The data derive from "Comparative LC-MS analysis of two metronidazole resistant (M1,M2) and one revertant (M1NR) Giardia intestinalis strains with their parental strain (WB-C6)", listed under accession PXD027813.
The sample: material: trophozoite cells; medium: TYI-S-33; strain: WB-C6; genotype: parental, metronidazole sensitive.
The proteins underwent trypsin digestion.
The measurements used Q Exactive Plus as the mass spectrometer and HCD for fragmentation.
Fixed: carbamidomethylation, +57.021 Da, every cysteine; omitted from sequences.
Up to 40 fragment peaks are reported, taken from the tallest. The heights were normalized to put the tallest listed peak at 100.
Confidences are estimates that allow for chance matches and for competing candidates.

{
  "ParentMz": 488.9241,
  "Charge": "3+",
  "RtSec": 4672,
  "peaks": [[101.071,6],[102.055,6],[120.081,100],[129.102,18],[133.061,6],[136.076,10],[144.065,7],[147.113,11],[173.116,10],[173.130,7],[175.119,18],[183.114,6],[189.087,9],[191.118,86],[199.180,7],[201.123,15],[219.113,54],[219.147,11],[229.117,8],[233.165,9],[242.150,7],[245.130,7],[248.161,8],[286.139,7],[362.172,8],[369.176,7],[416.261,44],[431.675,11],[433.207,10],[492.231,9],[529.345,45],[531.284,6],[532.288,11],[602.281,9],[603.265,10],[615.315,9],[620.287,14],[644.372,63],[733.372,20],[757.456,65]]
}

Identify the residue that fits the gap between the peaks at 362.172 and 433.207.
The peaks are 71.035 apart, matching alanine (A) with residue mass 71.037.

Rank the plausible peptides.
FVDAVTVIQDETK
How sure: 99%

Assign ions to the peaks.
147.11 (y1), 248.16 (y2), 492.23 (y4), 620.29 (y5), 733.37 (y6), 362.17 (b3), 433.21 (b4), 129.10 (y1-H2O), 602.28 (y5-H2O), 603.27 (y5-NH3), 615.32 (b6-H2O), 219.15 (a2), 286.14 (internal-VDA), 101.07 (immonium Q), 102.06 (immonium E), 120.08 (immonium F)
Probably co-isolated: AFLDIGLAR (2+, m/z 488.28): 175.12 (y1), 219.11 (b2), 416.26 (y4), 529.35 (y5), 644.37 (y6), 757.46 (y7)